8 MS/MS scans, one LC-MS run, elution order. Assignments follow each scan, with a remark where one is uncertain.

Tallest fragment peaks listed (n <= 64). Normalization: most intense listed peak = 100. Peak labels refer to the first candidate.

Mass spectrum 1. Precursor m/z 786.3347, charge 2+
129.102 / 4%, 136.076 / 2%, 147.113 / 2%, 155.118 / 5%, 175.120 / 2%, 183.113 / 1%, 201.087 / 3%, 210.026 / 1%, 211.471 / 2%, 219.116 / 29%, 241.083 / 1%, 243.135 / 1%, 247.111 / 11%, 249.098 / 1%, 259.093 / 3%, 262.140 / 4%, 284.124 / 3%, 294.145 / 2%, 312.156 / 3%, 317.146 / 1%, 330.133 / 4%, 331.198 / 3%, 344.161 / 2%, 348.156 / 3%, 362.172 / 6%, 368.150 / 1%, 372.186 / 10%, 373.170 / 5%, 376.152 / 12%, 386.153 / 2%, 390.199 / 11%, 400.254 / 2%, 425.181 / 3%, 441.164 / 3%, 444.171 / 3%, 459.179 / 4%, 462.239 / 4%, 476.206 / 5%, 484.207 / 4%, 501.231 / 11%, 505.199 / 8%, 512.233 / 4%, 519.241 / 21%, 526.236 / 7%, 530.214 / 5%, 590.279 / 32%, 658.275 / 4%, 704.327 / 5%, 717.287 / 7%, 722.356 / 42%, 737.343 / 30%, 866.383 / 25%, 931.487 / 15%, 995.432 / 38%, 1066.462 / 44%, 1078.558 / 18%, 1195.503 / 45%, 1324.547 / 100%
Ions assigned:
| m/z | ion |
|---|---|
| 147.11 | y1 +K |
| 262.14 | y2 +D |
| 390.20 | y3 +Q |
| 519.24 | y4 +E |
| 590.28 | y5 +A |
| 737.34 | y6 +F |
| 866.38 | y7 +E |
| 995.43 | y8 +E |
| 1066.46 | y9 +A |
| 1195.50 | y10 +E |
| 1324.55 | y11 +E |
| 247.11 | b2 +M[+15.9949]V |
| 376.15 | b3 +E |
| 505.20 | b4 +E |
| 129.10 | y1-H2O |
| 372.19 | y3-H2O |
| 373.17 | y3-NH3 |
| 501.23 | y4-H2O |
| 425.18 | y7-NH3 2+ |
| 183.11 | b2-CH4SO |
| 312.16 | b3-CH4SO |
| 512.23 | b5-CH4SO |
| 219.12 | a2 |
| 348.16 | a3 |
| 201.09 | int. EA |
| 241.08 | int. EE-H2O |
| 259.09 | int. EE |
| 444.17 | int. AEQD |
ID: M[+15.9949]VEEAEEFAEQDK with an M+1 precursor, 99%

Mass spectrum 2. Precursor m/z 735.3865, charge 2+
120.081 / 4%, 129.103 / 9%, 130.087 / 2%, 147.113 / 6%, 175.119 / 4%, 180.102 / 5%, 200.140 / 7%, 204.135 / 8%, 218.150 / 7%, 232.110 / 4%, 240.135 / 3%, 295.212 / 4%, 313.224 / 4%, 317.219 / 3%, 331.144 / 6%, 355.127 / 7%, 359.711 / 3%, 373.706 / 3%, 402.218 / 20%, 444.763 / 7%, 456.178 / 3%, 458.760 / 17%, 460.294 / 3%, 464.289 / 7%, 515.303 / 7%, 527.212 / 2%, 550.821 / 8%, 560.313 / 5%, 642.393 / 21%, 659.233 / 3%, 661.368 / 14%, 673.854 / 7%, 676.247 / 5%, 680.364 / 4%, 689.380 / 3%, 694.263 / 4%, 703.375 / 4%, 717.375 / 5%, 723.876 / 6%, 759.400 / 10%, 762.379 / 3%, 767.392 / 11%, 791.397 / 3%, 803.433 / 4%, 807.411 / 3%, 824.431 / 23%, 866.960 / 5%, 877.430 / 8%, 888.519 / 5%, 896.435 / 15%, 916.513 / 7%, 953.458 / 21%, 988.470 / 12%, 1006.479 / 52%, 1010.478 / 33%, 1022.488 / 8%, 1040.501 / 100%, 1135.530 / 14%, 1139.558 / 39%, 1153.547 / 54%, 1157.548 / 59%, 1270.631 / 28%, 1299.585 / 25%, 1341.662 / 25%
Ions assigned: none
ID: unassigned

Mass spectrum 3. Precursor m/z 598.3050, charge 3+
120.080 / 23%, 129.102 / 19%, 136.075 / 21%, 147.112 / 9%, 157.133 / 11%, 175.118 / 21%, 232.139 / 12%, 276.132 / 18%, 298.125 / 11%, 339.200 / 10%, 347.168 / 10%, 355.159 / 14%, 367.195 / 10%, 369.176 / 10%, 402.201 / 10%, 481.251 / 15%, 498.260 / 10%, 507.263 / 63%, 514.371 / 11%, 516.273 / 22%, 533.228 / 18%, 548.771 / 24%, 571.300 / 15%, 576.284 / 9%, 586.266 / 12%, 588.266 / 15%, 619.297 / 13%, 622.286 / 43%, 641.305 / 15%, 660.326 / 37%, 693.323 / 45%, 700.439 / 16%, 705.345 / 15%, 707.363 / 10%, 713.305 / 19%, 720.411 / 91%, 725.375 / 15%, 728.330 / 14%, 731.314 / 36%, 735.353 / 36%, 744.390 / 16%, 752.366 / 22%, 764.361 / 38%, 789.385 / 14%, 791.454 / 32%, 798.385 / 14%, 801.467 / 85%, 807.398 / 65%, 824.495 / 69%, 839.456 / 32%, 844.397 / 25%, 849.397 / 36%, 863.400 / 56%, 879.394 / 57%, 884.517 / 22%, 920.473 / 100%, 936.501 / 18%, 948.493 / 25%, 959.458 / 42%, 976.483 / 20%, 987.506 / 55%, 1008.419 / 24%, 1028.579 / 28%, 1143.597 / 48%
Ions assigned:
| m/z | ion |
|---|---|
| 175.12 | y1 +R |
| 514.37 | y4 +LLL |
| 700.44 | y6 +GE |
| 801.47 | y7 +T |
| 948.49 | y8 +M[+15.9949] |
| 731.31 | b7 |
| 844.40 | b8 +I |
| 884.52 | y8-CH4SO |
| 713.31 | b7-H2O |
ID: KGEEEASIM[+15.9949]TGELLLR with an M+1 precursor, 85%

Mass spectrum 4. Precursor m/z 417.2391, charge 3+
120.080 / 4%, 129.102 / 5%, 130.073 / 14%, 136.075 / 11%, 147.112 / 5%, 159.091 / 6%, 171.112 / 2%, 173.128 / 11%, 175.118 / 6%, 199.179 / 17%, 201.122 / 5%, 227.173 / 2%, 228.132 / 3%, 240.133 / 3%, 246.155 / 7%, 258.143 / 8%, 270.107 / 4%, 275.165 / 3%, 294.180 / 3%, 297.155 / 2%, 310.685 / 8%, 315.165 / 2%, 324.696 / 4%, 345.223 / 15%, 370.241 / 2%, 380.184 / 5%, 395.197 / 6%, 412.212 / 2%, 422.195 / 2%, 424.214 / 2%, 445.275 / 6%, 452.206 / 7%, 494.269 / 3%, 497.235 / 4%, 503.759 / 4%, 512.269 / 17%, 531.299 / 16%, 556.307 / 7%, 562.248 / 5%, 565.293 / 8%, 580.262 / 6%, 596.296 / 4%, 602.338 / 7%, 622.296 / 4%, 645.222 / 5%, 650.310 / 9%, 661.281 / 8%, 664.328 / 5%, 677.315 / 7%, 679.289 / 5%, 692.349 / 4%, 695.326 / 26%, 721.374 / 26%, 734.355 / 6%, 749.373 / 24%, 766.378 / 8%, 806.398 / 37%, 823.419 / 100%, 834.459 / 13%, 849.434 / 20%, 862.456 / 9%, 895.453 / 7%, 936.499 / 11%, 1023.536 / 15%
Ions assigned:
| m/z | ion |
|---|---|
| 147.11 | y1 +K |
| 275.17 | y2 +Q |
| 445.28 | y4 +AV |
| 596.30 | y5 +E[+21.9819] |
| 823.42 | y8 +GGL |
| 412.21 | y8 2+ |
| 936.50 | y9 +L |
| 1023.54 | y10 +S |
| 512.27 | y10 2+ |
| 227.17 | b2 +LL |
| 129.10 | y1-H2O |
| 258.14 | y2-NH3 |
| 692.35 | y6-NH3 |
| 749.37 | y7-NH3 |
| 806.40 | y8-NH3 |
| 503.76 | y10-NH3 2+ |
| 199.18 | a2 |
| 171.11 | int. LG |
| 173.13 | int. LS-CO |
| 201.12 | int. LS |
| 228.13 | int. VQ |
| 315.17 | int. SLGG |
ID: LLSLGGLEAVQK with a sodium ion in place of a proton (+21.982 Da) (unlocalised), 90%

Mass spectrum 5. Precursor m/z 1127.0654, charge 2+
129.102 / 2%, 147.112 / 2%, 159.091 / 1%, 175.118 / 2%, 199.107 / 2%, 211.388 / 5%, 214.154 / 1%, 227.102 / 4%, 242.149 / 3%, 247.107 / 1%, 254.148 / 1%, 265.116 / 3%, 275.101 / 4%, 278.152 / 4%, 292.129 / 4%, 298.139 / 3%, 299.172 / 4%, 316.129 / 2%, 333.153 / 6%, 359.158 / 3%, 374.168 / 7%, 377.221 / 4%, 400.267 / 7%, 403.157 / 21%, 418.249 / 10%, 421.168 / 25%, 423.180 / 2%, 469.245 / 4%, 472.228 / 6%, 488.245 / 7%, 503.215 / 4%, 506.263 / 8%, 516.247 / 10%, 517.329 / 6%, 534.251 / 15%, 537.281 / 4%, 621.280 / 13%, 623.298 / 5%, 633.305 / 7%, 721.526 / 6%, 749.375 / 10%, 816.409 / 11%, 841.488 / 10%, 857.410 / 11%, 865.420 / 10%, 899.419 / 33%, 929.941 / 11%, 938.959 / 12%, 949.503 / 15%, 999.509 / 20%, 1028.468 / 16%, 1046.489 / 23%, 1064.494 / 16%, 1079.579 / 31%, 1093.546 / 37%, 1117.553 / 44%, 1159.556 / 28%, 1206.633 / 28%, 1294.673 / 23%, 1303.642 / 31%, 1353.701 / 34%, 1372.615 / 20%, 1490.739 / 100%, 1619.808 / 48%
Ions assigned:
| m/z | ion |
|---|---|
| 147.11 | y1 +K |
| 278.15 | y2 +M |
| 377.22 | y3 +V |
| 506.26 | y4 +E |
| 621.28 | y5 +D |
| 749.38 | y6 +K |
| 949.50 | y8 +SL |
| 1093.55 | y10 +GS |
| 1206.63 | y11 +L |
| 1353.70 | y12 +F |
| 1490.74 | y13 +H |
| 1619.81 | y14 +E |
| 421.17 | b3 +EYQ |
| 534.25 | b4 +I |
| 899.42 | b7 +VEH |
| 1046.49 | b8 +F |
| 1159.56 | b9 +L |
| 1303.64 | b11 +GS |
| 816.41 | b14 2+ +SLK |
| 129.10 | y1-H2O |
| 488.25 | y4-H2O |
| 275.10 | b2-H2O |
| 403.16 | b3-H2O |
| 516.25 | b4-H2O |
| 1028.47 | b8-H2O |
| 865.42 | b15-NH3 2+ |
| 929.94 | b16-NH3 2+ |
| 265.12 | a2 |
| 1117.55 | precursor-H2O 2+ |
| 214.15 | int. QI-CO |
| 242.15 | int. QI |
| 292.13 | int. YQ |
ID: EYQIVEHFLGSSLKDEVMK with an M+1 precursor, 99%

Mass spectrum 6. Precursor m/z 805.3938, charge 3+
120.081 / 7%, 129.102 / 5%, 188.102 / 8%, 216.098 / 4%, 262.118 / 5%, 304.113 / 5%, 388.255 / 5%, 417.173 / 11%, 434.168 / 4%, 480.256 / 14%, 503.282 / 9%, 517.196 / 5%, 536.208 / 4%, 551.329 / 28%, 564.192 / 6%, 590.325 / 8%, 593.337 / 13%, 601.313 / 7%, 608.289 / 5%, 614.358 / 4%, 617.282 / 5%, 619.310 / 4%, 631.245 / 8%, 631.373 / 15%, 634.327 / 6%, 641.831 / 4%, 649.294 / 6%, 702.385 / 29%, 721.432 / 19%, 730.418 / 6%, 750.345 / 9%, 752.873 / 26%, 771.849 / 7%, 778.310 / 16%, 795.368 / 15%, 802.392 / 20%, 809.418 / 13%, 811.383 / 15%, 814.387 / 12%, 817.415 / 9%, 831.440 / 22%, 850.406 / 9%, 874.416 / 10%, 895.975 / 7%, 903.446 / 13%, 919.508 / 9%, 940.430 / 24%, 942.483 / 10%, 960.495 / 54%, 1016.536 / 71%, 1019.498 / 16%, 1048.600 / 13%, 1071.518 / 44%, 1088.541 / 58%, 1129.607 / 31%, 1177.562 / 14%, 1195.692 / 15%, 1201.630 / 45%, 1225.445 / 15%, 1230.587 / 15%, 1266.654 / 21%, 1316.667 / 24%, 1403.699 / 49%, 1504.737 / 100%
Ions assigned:
| m/z | ion |
|---|---|
| 388.26 | y3 +LQK |
| 503.28 | y4 +D |
| 631.37 | y5 +K |
| 831.44 | y7 +EA |
| 960.50 | y8 +E |
| 1088.54 | y9 +Q |
| 1201.63 | y10 +I |
| 601.31 | y10 2+ |
| 1316.67 | y11 +D |
| 1403.70 | y12 +S |
| 1504.74 | y13 +T |
| 752.87 | y13 2+ |
| 809.42 | y14 2+ +L |
| 216.10 | b2 +NT |
| 129.10 | y1-H2O |
| 614.36 | y5-NH3 |
| 942.48 | y8-H2O |
| 1071.52 | y9-NH3 |
| 517.20 | b5-NH3 |
| 631.25 | b6-NH3 |
| 778.31 | b7-NH3 |
| 188.10 | a2 |
| 262.12 | int. FN |
| 304.11 | int. TSD |
| 120.08 | immonium F |
ID: NTNGFNFLTSDIQEEAKDLQK with an M+2 precursor, 90% or NTN[+0.9840]GFNFLTSDIQEEAKDLQK with an M+1 precursor, 5%
The extra dalton could be deamidation or an isotope peak.

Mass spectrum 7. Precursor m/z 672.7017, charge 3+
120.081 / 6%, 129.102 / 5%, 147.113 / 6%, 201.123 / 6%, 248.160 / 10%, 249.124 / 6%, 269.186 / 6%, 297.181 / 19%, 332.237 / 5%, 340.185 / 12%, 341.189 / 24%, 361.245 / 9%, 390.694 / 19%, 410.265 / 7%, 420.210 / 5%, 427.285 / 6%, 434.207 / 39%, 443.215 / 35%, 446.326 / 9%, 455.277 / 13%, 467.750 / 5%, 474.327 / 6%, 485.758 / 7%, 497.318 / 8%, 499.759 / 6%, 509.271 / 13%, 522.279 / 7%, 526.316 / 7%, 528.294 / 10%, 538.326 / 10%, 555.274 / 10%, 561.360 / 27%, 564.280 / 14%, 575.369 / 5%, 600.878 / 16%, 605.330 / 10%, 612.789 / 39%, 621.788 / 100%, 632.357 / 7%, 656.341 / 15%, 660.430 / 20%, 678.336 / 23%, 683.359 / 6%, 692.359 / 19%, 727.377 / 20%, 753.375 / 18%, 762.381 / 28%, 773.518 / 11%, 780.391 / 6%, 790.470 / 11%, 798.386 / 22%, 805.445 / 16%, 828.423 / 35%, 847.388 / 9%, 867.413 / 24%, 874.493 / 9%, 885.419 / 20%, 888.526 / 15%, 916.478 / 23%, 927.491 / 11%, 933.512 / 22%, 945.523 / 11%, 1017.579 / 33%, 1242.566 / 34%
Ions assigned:
| m/z | ion |
|---|---|
| 147.11 | y1 +K |
| 248.16 | y2 +T |
| 361.25 | y3 +L |
| 474.33 | y4 +I |
| 561.36 | y5 +S |
| 660.43 | y6 +V |
| 773.52 | y7 +L |
| 888.53 | y8 +D |
| 1017.58 | y9 +E |
| 683.36 | b5 |
| 798.39 | b6 +D |
| 885.42 | b7 +S |
| 443.22 | b7 2+ |
| 499.76 | b8 2+ +L |
| 564.28 | b9 2+ +E |
| 1242.57 | b10 +D |
| 621.79 | b10 2+ |
| 678.34 | b11 2+ +L |
| 129.10 | y1-H2O |
| 528.29 | b4-H2O |
| 780.39 | b6-H2O |
| 390.69 | b6-H2O 2+ |
| 867.41 | b7-H2O |
| 434.21 | b7-H2O 2+ |
| 555.27 | b9-H2O 2+ |
| 612.79 | b10-H2O 2+ |
| 762.38 | b13-H2O 2+ |
| 249.12 | a2 |
| 201.12 | int. SL |
| 522.28 | int. LRHD |
| 120.08 | immonium F |
ID: EFLRHDSLEDLVSILTK with an M+1 precursor, 99%

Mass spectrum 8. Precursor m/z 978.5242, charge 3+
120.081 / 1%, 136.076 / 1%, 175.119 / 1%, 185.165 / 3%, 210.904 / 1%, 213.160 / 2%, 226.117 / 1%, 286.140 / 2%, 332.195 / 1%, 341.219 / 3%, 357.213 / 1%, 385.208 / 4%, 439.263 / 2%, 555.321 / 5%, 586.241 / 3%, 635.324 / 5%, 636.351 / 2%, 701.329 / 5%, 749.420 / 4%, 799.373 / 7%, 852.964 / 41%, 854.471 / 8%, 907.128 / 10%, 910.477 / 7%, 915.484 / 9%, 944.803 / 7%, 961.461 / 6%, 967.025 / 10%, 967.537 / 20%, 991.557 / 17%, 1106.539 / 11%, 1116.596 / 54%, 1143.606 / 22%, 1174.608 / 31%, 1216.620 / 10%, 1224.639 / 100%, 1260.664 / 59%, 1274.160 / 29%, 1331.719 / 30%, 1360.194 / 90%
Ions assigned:
| m/z | ion |
|---|---|
| 175.12 | y1 +R |
| 749.42 | y6 |
| 991.56 | y8 +EI |
| 852.96 | y14 2+ |
| 910.48 | y15 2+ +D |
| 967.03 | y16 2+ +L |
| 1116.60 | y19 2+ +GNK |
| 1224.64 | y21 2+ +TD |
| 1274.16 | y22 2+ +V |
| 1360.19 | y24 2+ +GD |
| 907.13 | y24 3+ |
| 213.16 | b2 +VL |
| 385.21 | b4 +GD |
| 185.17 | a2 |
| 357.21 | a4 |
| 286.14 | int. LGD |
| 120.08 | immonium F |
ID: VLGDVTDGNKLDTLREVDEIFVNTIR with an M+2 precursor, 90%

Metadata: Organism(s): Polytomella sp. SAG 198.80. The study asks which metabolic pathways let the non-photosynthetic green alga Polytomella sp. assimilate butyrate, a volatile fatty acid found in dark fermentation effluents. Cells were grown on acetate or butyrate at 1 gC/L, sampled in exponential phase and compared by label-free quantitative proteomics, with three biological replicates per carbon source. The sample: strain: SAG 198.80; material: cells; medium: HAP medium with acetate (1 gC/L); time: exponential growth phase. The proteins were cleaved with trypsin. MS used: Q Exactive HF.